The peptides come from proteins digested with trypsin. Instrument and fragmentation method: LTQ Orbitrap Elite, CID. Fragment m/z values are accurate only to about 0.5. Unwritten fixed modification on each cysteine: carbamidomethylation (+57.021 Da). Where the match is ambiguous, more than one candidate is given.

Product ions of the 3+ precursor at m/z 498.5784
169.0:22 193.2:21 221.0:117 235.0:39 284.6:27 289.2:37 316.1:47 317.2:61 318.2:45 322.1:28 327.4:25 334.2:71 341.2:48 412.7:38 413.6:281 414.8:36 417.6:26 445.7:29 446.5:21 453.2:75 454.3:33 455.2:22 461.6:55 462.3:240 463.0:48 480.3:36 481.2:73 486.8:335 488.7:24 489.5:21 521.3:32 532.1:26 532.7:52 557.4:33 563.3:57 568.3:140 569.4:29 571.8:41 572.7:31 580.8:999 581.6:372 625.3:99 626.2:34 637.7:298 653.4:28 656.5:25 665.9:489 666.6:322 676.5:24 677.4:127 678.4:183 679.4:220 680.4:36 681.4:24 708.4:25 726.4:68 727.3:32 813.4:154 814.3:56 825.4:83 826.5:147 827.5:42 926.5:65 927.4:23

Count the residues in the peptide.
Its length is 13 residues.

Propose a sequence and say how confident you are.
YGIPHISTGDMFR
Probability: 99%

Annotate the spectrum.
322.1 -> y(2), 453.2 -> y(3), 625.3 -> y(5), 726.4 -> y(6), 813.4 -> y(7), 580.8 -> y(10)^2, 637.7 -> y(11)^2, 665.9 -> y(12)^2, 221.0 -> b(2), 334.2 -> b(3), 341.2 -> b(6)^2, 521.3 -> b(10)^2, 193.2 -> a(2), 568.3 -> y(4) or b(5), 626.2 -> y(5) iso1, 727.3 -> y(6) iso1, 814.3 -> y(7) iso1